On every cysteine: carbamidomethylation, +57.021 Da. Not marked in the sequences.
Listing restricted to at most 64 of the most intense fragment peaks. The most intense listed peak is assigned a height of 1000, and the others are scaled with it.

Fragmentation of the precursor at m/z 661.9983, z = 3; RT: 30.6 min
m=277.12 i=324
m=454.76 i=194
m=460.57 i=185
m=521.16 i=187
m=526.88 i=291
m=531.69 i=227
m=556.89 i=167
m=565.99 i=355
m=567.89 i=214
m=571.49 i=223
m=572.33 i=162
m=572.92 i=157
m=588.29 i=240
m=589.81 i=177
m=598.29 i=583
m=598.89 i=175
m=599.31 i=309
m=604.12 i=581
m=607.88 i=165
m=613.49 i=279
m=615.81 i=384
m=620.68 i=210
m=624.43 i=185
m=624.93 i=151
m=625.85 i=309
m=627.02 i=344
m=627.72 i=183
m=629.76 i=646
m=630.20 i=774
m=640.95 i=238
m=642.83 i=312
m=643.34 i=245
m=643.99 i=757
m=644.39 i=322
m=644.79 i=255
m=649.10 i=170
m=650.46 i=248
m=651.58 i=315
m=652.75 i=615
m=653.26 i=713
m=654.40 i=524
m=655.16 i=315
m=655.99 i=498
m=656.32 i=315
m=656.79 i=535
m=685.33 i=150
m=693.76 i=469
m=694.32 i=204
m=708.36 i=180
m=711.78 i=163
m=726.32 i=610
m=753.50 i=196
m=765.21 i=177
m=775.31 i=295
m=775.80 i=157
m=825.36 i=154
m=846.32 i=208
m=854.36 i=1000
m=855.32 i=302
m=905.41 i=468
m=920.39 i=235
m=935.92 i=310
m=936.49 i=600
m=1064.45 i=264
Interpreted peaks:
ion	m/z
y4	598.29
y5 +Q	726.32
y7 +GH	920.39
y11++	711.78
y13++ +ER	854.36
y14++ +Y	935.92
y14+++	624.43
b2 +LY	277.12
b8	1064.45
b10++ +GH	630.20
b11++ +Q	693.76
b12++ +Y	775.31
b14++ +FL	905.41
b14+++	604.12
y5-H2O	708.36
p-H2O+++	655.99
Putative peptide: LYERPNYQGHQYFLR
Estimated probability: 0.99
Bonds covered: 8 of 14; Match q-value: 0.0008

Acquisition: The sample derives from Mus musculus. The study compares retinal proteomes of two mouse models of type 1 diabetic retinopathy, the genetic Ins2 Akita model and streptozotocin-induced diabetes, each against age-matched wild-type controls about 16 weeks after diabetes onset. The sample: material: retina. Cleavage enzyme: trypsin. Fragment spectra were generated by CID and measured on Orbitrap Eclipse. MS2 resolution: low (0.5 m/z tolerance).